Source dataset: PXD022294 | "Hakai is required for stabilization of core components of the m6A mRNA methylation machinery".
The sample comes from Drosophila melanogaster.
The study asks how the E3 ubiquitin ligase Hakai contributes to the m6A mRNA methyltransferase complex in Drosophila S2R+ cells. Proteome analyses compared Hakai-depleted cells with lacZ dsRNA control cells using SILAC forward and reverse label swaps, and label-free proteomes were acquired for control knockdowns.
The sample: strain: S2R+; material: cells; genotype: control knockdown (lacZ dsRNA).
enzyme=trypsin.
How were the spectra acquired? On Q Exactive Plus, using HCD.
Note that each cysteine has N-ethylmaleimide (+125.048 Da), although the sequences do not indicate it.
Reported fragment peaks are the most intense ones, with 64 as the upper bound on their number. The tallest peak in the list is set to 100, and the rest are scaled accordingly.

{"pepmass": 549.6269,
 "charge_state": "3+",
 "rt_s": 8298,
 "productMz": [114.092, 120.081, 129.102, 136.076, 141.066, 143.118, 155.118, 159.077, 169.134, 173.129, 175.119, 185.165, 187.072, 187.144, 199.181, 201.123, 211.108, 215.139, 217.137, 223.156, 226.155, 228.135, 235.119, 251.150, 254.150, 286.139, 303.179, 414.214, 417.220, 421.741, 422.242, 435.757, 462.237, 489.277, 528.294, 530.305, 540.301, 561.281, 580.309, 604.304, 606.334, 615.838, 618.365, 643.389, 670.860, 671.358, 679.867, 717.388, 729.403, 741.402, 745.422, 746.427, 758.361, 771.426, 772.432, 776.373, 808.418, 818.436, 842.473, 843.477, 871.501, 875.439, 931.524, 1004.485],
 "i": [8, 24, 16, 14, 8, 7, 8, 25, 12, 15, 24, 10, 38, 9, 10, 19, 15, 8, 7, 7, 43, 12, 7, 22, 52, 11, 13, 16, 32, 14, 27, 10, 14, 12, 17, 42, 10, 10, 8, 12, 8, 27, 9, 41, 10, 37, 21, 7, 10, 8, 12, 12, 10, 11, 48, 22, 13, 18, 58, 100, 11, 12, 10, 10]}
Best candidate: LHYFSQVELLNQR
Match confidence: 99%
PTMs: none; Formula: C75H115N21O21; Intensity explained: 31%; Backbone bonds with an ion: 10 of 12; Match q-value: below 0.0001; From protein: Conserved oligomeric Golgi complex subunit 3 (Cog3, Q961G1); Position in protein: 184-196; Organism: Drosophila melanogaster; Precursor neutral mass: 1645.859 Da; Order not fixed by the main ion series: L1-H2, S5-Q6
What each peak is:
  120.08 F immonium
  136.08 Y immonium
  175.12 y1
  223.16 a2
  251.15 b2
  303.18 y2
  414.21 b3
  417.22 y3
  462.24 internal FSQV
  530.31 y4
  561.28 b4
  643.39 y5
  758.36 b6-H2O
  772.43 y6
  776.37 b6
  871.50 y7
  875.44 b7
  1004.49 b8